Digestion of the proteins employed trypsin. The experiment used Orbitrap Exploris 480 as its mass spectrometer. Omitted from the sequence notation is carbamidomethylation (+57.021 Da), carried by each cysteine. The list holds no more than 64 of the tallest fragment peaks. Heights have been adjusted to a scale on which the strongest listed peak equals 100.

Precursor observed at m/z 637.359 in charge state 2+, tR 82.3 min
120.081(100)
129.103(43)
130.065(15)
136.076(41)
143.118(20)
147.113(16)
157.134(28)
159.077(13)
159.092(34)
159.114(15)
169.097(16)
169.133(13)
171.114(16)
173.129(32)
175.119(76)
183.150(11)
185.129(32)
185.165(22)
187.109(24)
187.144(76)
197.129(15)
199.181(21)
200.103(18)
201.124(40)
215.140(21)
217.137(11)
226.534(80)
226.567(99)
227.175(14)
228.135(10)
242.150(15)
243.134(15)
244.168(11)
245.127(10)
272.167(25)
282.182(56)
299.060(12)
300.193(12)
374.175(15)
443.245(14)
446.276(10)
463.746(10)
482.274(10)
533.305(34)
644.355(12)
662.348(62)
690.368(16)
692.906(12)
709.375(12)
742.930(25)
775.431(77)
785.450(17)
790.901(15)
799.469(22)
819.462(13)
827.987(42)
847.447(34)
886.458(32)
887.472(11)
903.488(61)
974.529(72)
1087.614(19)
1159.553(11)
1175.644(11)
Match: VSLAQLESALSR
Reliability: high
Modifications: none | Formula: C54H96N16O19 | Theoretical neutral mass: 1272.7038 Da | Intensity explained: 33% | Bond coverage: 8 of 11 | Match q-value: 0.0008 | Order taken from the database: V1-S2, A9-S11
Fragment matches:
120.081(100) <n/a>
129.103(43) <n/a>
130.065(15) <n/a>
136.076(41) <n/a>
143.118(20) <n/a>
147.113(16) <n/a>
157.134(28) <n/a>
159.077(13) <n/a>
159.092(34) <n/a>
159.114(15) <a2>
169.097(16) <b2-H2O>
169.133(13) <n/a>
171.114(16) <n/a>
173.129(32) <n/a>
175.119(76) <y1>
183.150(11) <n/a>
185.129(32) <n/a>
185.165(22) <n/a>
187.109(24) <b2>
187.144(76) <n/a>
197.129(15) <n/a>
199.181(21) <n/a>
200.103(18) <n/a>
201.124(40) <n/a>
215.140(21) <n/a>
217.137(11) <n/a>
226.534(80) <n/a>
226.567(99) <n/a>
227.175(14) <n/a>
228.135(10) <n/a>
242.150(15) <n/a>
243.134(15) <n/a>
244.168(11) <n/a>
245.127(10) <y2-NH3>
272.167(25) <n/a>
282.182(56) <b3-H2O>
299.060(12) <n/a>
300.193(12) <b3>
374.175(15) <n/a>
443.245(14) <y8-H2O(2+)>
446.276(10) <y4>
463.746(10) <n/a>
482.274(10) <n/a>
533.305(34) <y5>
644.355(12) <n/a>
662.348(62) <y6>
690.368(16) <n/a>
692.906(12) <n/a>
709.375(12) <n/a>
742.930(25) <n/a>
775.431(77) <y7>
785.450(17) <n/a>
790.901(15) <n/a>
799.469(22) <n/a>
819.462(13) <n/a>
827.987(42) <n/a>
847.447(34) <n/a>
886.458(32) <y8-NH3>
887.472(11) <n/a>
903.488(61) <y8>
974.529(72) <y9>
1087.614(19) <y10>
1159.553(11) <n/a>
1175.644(11) <n/a>